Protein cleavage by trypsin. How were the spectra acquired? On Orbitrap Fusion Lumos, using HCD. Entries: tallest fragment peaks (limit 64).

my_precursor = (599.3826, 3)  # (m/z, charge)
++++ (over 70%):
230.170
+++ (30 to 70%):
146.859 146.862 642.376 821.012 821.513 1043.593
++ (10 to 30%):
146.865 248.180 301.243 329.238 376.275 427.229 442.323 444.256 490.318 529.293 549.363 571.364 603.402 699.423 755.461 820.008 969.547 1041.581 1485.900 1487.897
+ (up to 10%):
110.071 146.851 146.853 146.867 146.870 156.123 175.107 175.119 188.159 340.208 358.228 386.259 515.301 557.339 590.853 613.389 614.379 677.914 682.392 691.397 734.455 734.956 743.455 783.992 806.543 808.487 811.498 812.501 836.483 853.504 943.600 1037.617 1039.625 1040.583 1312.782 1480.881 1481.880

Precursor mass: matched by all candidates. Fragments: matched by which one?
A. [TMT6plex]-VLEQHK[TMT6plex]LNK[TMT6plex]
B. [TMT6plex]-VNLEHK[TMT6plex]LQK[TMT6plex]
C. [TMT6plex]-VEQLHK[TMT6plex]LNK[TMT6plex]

Selected: A, [TMT6plex]-VLEQHK[TMT6plex]LNK[TMT6plex]. b and y ions matched: 12 for A, 3 for B and 8 for C.

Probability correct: 0.99
Assignments: 230.17 = whole tag; 603.40 = y3; 571.36 = b3; 376.28 = y1; 329.24 = b1; 490.32 = y2; 301.24 = a1; 699.42 = b4; 442.32 = b2; 549.36 = y5^2; 836.48 = b5; 677.91 = y7^2; 808.49 = a5; 613.39 = y6^2; 734.46 = y8^2; 110.07 = Imm-H; 682.39 = b4-17